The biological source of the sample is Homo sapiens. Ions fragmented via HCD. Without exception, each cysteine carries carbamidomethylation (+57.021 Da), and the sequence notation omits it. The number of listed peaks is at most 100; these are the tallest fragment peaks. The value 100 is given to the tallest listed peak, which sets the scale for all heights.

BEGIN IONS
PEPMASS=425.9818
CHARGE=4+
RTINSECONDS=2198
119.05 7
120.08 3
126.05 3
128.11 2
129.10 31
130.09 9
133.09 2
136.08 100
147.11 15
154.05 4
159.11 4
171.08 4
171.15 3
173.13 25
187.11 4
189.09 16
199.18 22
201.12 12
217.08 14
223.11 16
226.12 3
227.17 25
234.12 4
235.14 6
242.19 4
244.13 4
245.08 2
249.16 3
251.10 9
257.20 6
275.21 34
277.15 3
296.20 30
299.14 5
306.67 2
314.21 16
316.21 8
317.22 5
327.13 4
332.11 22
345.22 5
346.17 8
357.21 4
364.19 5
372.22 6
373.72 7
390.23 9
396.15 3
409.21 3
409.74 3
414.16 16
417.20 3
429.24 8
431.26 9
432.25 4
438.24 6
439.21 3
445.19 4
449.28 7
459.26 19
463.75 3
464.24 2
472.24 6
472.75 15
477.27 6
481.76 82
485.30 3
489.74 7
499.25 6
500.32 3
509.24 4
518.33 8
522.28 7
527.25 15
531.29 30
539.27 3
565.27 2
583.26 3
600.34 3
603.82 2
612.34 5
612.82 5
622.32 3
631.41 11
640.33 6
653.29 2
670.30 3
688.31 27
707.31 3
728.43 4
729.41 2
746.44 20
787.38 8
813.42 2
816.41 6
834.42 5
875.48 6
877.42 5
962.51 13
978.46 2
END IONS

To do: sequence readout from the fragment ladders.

At charge 4+, a precursor m/z of 425.9818 gives a neutral mass of 1699.898 Da.

y series read C-terminus first; origin at water plus a proton (19.018):
y1 147.11: +128.09 = K
y2 275.21: +128.10 = K
y3 390.23: +115.02 = D
y4 518.33: +128.10 = K
y5 631.41: +113.08 = L/I
y6 746.44: +115.03 = D
y7 875.48: +129.04 = E
y8 962.51: +87.03 = S
The gap from the last y ion to the whole peptide (MH+) is 738.40, which corresponds to a gap (residues unknown)

Stepping through the b ions from the N-terminus, beginning from a proton (1.007):
b2 227.17: +226.16 = possibly L/I + L/I
b3 314.21: +87.04 = S
b4 477.27: +163.06 = Y
b5 640.33: +163.06 = Y

Across the two ladders, b 640.33 to the complement of y 962.51: 99.07 = V

Together the steps give {226.16}SYYVSEDLKDKK, with each open stretch written as its mass. I and L are not distinguished.

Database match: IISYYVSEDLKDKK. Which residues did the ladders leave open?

- II: calculated 226.168, observed 226.16
The whole peptide comes to 1699.903 Da, against 1699.898 measured.

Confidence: confident, 99%
Ions assigned:
imm(Y) 136.08
y8++ 481.76
y2 275.21
y1-H2O 129.10
b3-H2O 296.20
y9++ 531.29
b2 227.17
internal-IS-CO 173.13
a2 199.18
internal-SED 332.11
y6 746.44
b4-H2O 459.26
internal-SE-CO 189.09
internal-SY-CO 223.11
b3 314.21
internal-SYY 414.16
y1 147.11
y8-H2O++ 472.75
internal-ISYY 527.25
internal-SE 217.08
y8 962.51
internal-IS 201.12
y5 631.41
y1-NH3 130.09
y3 390.23
internal-SY 251.10
y5++ 316.21
y4 518.33
internal-ISY-H2O 346.17
y7-H2O++ 429.24
a4 449.28
y6++ 373.72
y7 875.48
y3-H2O 372.22
y2-H2O 257.20
b4 477.27
y7++ 438.24
internal-DLKD 472.24
b5 640.33
internal-YY-CO 299.14
a5 612.34
y10++ 612.82
internal-ISY 364.19
internal-DLK 357.21
internal-SEDL 445.19
internal-KD 244.13
internal-YY 327.13
y3-NH3++ 187.11
internal-LK 242.19
y6-H2O 728.43
b5-H2O 622.32
internal-SYY-H2O 396.15
y4-H2O 500.32
internal-LKDK 485.30
y10-H2O++ 603.82
internal-ED 245.08
y6-NH3 729.41